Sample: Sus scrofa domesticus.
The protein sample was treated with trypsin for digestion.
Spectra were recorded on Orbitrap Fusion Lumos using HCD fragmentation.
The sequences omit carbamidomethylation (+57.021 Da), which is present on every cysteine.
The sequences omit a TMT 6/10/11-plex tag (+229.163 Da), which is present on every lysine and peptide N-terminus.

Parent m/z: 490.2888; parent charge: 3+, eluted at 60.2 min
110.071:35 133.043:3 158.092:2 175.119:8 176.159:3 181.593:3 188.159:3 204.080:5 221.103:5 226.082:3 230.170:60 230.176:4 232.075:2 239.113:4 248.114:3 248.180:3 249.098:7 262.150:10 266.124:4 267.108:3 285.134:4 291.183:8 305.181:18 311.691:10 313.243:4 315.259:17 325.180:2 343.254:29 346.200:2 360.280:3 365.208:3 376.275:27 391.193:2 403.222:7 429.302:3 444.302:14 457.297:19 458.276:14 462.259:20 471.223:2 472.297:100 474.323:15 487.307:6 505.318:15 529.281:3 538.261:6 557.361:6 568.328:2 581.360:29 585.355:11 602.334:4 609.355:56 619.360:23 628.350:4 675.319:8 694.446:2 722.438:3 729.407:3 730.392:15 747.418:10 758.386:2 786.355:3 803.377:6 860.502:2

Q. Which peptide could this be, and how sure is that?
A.
* IEHIQNEK [0.99]

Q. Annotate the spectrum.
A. {"y1+": 376.28, "y2+": 505.32, "y3+": 619.36, "y4+": 747.42, "y5+": 860.50, "b1+": 343.25, "b2+": 472.30, "b3+": 609.36, "b3++": 305.18, "b4+": 722.44, "y2-H2O+": 487.31, "y3-NH3+": 602.33, "y4-H2O+": 729.41, "y4-NH3+": 730.39, "y4-H2O++": 365.21, "a1+": 315.26, "a2+": 444.30, "a3+": 581.36, "a4+": 694.45, "int(EH-CO)": 239.11, "int(EH-H2O)": 249.10, "int(EH)": 267.11, "imm H": 110.07, "cleaved tag": 230.17}
Likely also present: LNQVCATHQHFESR (4+, m/z 489.75): y1+ 175.12, y2+ 262.15, y3+ 391.19, b2+ 457.30, y4+ 538.26, b3+ 585.36, y5+ 675.32, y6+ 803.38